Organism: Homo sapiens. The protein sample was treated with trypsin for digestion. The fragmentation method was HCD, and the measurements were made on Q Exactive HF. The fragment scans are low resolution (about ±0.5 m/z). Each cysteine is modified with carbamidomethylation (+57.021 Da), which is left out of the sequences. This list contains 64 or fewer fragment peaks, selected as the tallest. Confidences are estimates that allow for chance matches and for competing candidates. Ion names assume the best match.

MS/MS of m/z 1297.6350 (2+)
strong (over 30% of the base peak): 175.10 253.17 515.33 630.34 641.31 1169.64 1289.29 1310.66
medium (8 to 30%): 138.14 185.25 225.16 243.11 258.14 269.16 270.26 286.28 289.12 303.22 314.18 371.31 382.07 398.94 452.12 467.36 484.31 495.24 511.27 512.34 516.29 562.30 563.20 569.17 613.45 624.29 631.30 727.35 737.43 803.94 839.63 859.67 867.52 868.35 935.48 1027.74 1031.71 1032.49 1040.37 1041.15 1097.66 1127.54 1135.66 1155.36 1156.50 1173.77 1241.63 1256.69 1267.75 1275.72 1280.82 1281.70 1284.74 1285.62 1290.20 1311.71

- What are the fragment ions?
  y4 at 515.33; y5 at 630.34; y1 at 175.10; y11 at 1310.66; b2-17 at 253.17; b5 at 641.31; b10 at 1284.74; y4 iso1 at 516.29; b5-17 at 624.29; b2 at 270.26; b10 iso1 at 1285.62; y5 iso1 at 631.30; y2 at 303.22; a10 at 1256.69; b4 at 512.34; b7 at 867.52; a7 at 839.63; b4-17 at 495.24; y11 iso1 at 1311.71; b6-17 at 737.43; a4 at 484.31; y6-18 at 727.35; b13^2 at 803.94; a3 at 371.31

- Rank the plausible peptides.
  LREIELLCQEHGQENDDLVQR, probability 99%

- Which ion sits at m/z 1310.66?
  m/z 1310.66 is assigned as y11, that is, the last 11 residues (HGQENDDLVQR), charge 1+.

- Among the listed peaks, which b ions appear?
  b2, b4, b5, b7, b10 and b13.

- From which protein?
  Microtubule-associated protein RP/EB family member 2 (MAPRE2, Q15555), residues 272 to 292.